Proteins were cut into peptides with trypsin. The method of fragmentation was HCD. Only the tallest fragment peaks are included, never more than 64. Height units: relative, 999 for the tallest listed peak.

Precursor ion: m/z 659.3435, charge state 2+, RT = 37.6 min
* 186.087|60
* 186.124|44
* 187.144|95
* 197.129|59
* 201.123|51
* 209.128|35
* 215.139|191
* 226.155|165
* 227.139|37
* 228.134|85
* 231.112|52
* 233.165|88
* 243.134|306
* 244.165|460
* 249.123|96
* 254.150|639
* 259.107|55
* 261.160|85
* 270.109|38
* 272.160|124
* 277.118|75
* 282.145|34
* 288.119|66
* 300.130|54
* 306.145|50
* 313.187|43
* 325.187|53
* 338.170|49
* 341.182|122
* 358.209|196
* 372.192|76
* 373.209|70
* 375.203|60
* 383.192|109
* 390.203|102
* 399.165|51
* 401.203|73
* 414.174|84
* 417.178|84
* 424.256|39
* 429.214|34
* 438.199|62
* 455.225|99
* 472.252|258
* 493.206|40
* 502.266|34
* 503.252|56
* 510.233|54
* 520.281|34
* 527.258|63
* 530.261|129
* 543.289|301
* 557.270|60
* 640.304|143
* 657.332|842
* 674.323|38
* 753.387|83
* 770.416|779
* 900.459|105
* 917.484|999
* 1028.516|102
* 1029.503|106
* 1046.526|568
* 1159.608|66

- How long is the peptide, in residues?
  It has 12 residues.

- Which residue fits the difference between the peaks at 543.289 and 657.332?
  The separation is 114.043, consistent with asparagine (N) at residue mass 114.043.

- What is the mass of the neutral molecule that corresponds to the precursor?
  By the relation M = (m/z − 1.00728) × 2, M is 1316.672 Da.

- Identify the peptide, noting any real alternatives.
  {"GTIEFLNANNPK": "almost certain, 99%"}

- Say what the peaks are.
  186.087 internal-NA; 187.144 internal-TI-CO; 197.129 internal-TI-H2O; 215.139 internal-TI; 226.155 y2-H2O; 227.139 y2-NH3; 228.134 internal-LN; 233.165 internal-FL-CO; 243.134 internal-IE; 244.165 y2; 249.123 internal-EF-CO; 254.150 b3-H2O; 259.107 internal-EF-H2O; 261.160 internal-FL; 272.160 b3; 277.118 internal-EF; 300.130 internal-NAN; 341.182 y3-NH3; 358.209 y3; 372.192 internal-IEF-H2O; 373.209 a4; 375.203 internal-FLN; 383.192 b4-H2O; 390.203 internal-IEF; 401.203 b4; 414.174 internal-NANN; 455.225 y4-NH3; 472.252 y4; 530.261 b5-H2O; 543.289 y5; 640.304 y6-NH3; 657.332 y6; 753.387 y7-NH3; 770.416 y7; 900.459 y8-NH3; 917.484 y8; 1028.516 y9-H2O; 1029.503 y9-NH3; 1046.526 y9; 1159.608 y10

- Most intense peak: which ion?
  The m/z 917.484 peak is y8, meaning the last 8 residues (FLNANNPK), charge 1+.

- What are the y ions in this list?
  y2, y3, y4, y5, y6, y7, y8, y9 and y10.